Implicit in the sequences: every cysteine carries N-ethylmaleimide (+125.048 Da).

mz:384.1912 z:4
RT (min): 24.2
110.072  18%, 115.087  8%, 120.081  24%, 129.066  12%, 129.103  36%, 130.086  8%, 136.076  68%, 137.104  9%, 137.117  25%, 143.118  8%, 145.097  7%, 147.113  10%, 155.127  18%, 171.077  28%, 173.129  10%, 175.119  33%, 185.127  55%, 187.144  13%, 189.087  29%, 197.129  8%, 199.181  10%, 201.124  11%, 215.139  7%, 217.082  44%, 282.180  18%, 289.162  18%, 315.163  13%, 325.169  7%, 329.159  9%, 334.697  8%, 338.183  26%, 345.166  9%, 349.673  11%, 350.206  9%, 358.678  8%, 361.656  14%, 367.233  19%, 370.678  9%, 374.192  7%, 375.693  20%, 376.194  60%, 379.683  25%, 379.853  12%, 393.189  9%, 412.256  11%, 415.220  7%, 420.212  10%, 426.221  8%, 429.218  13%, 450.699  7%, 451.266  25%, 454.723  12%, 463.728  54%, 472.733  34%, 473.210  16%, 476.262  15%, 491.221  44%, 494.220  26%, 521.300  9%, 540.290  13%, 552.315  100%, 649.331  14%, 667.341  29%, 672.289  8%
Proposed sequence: LDHGPHTVSVDSNR
Confidence in the match: confident, 99%
Competing matches: -
Mods: none
Formula: C63H100N22O23
Precursor error: +1.6 ppm
Bond coverage: 8 of 13
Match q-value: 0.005
Measured neutral mass: 1532.736 Da
Cleavage: one end was not made by the enzyme
Annotated peaks: 175.119: y1 | 289.162: y2 | 376.194: y3 | 491.221: y4 | 329.159: b6++ | 379.683: b7++ | 429.218: b8++ | 472.733: b9++ | 473.210: y4-H2O | 370.678: b7-H2O++ | 420.212: b8-H2O++ | 463.728: b9-H2O++ | 201.124: a2 | 338.183: a3 | 393.189: internal GPHT | 110.072: imm H

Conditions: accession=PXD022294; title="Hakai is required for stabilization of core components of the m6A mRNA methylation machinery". In terms of species, the sample is from Drosophila melanogaster. Experimental condition: strain: S2R+; material: cells; silac mix: Hakai knockdown (heavy) vs lacZ control knockdown (light), forward. The digestion used trypsin. Recorded with HCD fragmentation (instrument: Q Exactive Plus).